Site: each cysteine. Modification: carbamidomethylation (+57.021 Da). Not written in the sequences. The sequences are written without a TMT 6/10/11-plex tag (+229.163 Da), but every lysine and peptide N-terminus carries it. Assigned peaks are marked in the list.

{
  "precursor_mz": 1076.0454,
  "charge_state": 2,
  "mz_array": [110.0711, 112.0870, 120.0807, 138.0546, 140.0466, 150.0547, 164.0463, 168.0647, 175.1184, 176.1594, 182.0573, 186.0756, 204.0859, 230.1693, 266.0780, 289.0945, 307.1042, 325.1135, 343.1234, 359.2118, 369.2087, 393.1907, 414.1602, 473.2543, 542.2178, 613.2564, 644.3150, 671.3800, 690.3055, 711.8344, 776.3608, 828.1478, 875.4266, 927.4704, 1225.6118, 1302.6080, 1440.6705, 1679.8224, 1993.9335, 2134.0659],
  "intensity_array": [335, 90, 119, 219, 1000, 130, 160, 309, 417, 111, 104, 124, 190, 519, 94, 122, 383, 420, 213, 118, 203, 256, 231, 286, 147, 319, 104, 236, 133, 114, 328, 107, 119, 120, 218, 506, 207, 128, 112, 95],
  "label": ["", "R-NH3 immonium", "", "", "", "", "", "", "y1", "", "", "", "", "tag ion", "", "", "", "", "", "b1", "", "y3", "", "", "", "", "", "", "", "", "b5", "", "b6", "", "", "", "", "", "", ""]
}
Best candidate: ESSQDVVTITGVTPDSMR
Match confidence: good, 90%
Alternative assignments: none close
Modifications: only the fixed ones
Theoretical neutral mass: 2150.0728 Da
Precursor error: +1.6 ppm
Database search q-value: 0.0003
Taxon: Nematostella vectensis
Precursor neutral mass: 2150.076 Da
Residues whose order the peaks leave open: S2-D5, V7-D15, S16-M17

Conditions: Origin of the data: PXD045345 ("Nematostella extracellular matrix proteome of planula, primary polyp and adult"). Sampled organism(s): Nematostella vectensis. Recorded for this sample: material: decellularized mesoglea (extracellular matrix). The protease used was trypsin. Acquisition instrument: Q Exactive.